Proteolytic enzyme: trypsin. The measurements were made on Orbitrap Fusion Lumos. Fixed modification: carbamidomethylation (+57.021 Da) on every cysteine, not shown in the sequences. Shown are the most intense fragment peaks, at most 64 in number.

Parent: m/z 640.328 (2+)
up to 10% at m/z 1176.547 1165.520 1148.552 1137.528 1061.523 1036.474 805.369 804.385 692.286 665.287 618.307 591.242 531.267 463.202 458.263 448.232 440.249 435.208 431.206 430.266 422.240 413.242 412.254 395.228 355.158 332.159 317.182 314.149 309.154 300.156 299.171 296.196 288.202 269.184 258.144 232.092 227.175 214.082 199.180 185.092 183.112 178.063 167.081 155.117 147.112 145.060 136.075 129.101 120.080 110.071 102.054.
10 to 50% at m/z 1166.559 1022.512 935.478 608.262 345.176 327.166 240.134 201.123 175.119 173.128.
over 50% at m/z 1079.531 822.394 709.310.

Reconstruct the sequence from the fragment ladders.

Charge 2+ and m/z 640.328 put the neutral mass of the precursor at 1278.641 Da.

The y ions, taken from the C-terminus, build up from water plus a proton (19.018):
y1 175.119: +156.101 = R
y2 288.202: +113.083 = L/I
y3 448.232: +160.030 = C(+57.02)
y4 608.262: +160.030 = C(+57.02)
y5 709.310: +101.048 = T
y6 822.394: +113.084 = L/I
y7 935.478: +113.084 = L/I
y8 1022.512: +87.034 = S
y9 1079.531: +57.019 = G
y10 1166.559: +87.028 = S
Gap between the last y ion and the whole peptide (MH+): 113.09 = L/I

Take a proton (1.007) as the start and read the b series from the N-terminus:
b2 201.123: +200.116 = a gap, perhaps L/I + S, or T + V
b3 258.144: +57.021 = G
b4 345.176: +87.032 = S
b5 458.263: +113.087 = L/I

The match is LSGSLLTCCLR (calculated mass 1278.642 Da). Telling L from I takes more than these masses.

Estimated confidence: 0.99
Labelled peaks:
145.06  int(SG)
173.13  a2
175.12  y1
183.11  b2-H2O
199.18  int(LL-CO)
201.12  b2
214.08  int(SGS-H2O)
227.18  int(LL)
232.09  int(SGS)
240.13  b3-H2O
258.14  b3
288.20  y2
317.18  a4
327.17  b4-H2O
345.18  b4
355.16  y5++
430.27  a5
431.21  y3-NH3
440.25  b5-H2O
448.23  y3
458.26  b5
531.27  y9-H2O++
591.24  y4-NH3
608.26  y4
692.29  y5-NH3
709.31  y5
804.39  y6-H2O
805.37  y6-NH3
822.39  y6
935.48  y7
1022.51  y8
1061.52  y9-H2O
1079.53  y9
1148.55  y10-H2O
1166.56  y10